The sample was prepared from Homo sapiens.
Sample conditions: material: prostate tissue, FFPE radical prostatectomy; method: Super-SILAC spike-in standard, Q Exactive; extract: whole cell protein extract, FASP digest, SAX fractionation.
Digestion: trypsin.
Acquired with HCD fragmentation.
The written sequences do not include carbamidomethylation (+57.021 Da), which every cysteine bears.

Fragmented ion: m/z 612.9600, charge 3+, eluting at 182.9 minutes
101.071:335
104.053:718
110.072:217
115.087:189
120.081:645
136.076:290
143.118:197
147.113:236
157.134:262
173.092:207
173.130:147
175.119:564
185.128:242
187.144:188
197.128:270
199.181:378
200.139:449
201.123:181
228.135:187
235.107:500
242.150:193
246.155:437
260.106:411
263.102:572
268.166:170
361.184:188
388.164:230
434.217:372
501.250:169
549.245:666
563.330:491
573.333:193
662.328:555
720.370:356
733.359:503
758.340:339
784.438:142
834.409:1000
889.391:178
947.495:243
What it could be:
1. MQQLEQMLTALDQMR selected as M+1	0.80
2. MQQLEQ[+0.9840]MLTALDQMR	0.10
The 1 Da shift has two readings: isotope or deamidation.
From protein: Signal transducer and activator of transcription 3 (STAT3, P40763)
Location: 200-214
Protein's organism: Homo sapiens
Fragment ions, assuming the first:
101.071:335 (imm Q)
104.053:718 (imm M)
110.072:217 (unknown)
115.087:189 (unknown)
120.081:645 (unknown)
136.076:290 (unknown)
143.118:197 (unknown)
147.113:236 (unknown)
157.134:262 (internal AL-CO)
173.092:207 (internal TA)
173.130:147 (unknown)
175.119:564 (y1)
185.128:242 (internal AL)
187.144:188 (unknown)
197.128:270 (unknown)
199.181:378 (unknown)
200.139:449 (unknown)
201.123:181 (unknown)
228.135:187 (unknown)
235.107:500 (unknown)
242.150:193 (internal QL)
246.155:437 (unknown)
260.106:411 (b2)
263.102:572 (unknown)
268.166:170 (unknown)
361.184:188 (unknown)
388.164:230 (b3)
434.217:372 (y3)
501.250:169 (b4)
549.245:666 (y4)
563.330:491 (unknown)
573.333:193 (unknown)
662.328:555 (y5)
720.370:356 (unknown)
733.359:503 (y6)
758.340:339 (b6)
784.438:142 (unknown)
834.409:1000 (y7)
889.391:178 (b7)
947.495:243 (y8)